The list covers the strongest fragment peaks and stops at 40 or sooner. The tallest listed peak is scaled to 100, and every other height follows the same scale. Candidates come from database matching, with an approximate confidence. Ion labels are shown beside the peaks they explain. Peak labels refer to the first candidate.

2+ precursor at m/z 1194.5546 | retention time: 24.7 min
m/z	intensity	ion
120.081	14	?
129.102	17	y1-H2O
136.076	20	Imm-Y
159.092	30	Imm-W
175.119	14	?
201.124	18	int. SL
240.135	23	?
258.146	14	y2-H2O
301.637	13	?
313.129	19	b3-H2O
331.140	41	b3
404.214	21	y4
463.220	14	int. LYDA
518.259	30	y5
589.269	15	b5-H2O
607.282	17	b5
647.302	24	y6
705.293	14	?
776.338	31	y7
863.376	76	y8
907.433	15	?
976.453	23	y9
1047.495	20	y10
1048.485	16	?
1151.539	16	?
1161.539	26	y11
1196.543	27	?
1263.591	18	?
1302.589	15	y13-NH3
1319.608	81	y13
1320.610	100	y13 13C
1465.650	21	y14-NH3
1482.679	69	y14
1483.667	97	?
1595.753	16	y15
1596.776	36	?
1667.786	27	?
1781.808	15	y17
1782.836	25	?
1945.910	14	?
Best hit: WGSLYDALYGTNAISEENGAEK (0.99)
Mods: none; Chemical formula: C105H154N26O38; Monoisotopic mass: 2387.0917 Da; Intensity explained: 68%; Cleavages seen: 13 of 21; Neutral mass: 2387.095 Da; Residues the ladder does not order: W1-S3, L4-Y5, D6-A7, G10-T11, G19-K22

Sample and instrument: enzyme=trypsin. Acquisition details: instrument Q Exactive HF, fragmentation HCD.